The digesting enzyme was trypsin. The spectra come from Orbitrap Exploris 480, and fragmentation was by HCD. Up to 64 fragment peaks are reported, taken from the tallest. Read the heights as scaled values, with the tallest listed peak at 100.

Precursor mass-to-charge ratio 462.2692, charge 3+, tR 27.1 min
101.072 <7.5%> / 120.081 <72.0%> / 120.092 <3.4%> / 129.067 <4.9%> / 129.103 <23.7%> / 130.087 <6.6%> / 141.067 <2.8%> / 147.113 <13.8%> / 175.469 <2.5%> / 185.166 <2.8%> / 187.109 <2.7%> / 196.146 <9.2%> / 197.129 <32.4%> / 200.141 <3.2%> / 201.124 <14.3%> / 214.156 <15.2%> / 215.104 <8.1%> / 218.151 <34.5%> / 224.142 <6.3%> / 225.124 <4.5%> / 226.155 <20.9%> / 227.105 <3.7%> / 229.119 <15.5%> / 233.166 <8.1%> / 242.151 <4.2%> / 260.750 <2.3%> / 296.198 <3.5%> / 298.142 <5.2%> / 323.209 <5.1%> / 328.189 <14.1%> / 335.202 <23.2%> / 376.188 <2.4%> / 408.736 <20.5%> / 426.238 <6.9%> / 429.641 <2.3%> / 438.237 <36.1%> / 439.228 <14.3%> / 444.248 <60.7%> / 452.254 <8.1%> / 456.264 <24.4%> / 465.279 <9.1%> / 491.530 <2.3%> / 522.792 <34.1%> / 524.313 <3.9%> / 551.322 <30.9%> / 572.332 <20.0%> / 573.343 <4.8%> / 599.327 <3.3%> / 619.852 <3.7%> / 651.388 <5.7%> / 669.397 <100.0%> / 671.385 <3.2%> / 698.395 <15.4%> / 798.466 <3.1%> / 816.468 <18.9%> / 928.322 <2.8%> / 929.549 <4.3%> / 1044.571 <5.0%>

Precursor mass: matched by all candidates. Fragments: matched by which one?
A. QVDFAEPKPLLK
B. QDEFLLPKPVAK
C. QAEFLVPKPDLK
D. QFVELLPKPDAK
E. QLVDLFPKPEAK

E
Counting the matched b and y ions gives 2 for A, 3 for B, 2 for C, 4 for D and 13 for E.

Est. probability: 99%
What each peak is: 101.072 [a1] | 120.081 [immonium F] | 129.103 [y1-H2O] | 130.087 [y1-NH3] | 147.113 [y1] | 187.109 [internal-VD-CO] | 200.141 [y2-H2O] | 201.124 [y2-NH3] | 214.156 [a2] | 215.104 [internal-VD] | 218.151 [y2] | 224.142 [b2-H2O] | 225.124 [b2-NH3] | 226.155 [internal-PK] | 227.105 [internal-PE] | 229.119 [internal-DL] | 242.151 [b2] | 298.142 [internal-PEA] | 323.209 [b3-H2O] | 328.189 [internal-LVD] | 335.202 [y6^2] | 376.188 [internal-DLF] | 408.736 [y7^2] | 426.238 [y4-H2O] | 438.237 [b4-H2O] | 444.248 [y4] | 452.254 [internal-PKPE] | 456.264 [precursor-H2O^3] | 465.279 [y8^2] | 522.792 [y9^2] | 551.322 [b5-H2O] | 572.332 [y10^2] | 619.852 [b11^2] | 651.388 [y6-H2O] | 669.397 [y6] | 698.395 [b6-H2O] | 816.468 [y7] | 929.549 [y8] | 1044.571 [y9]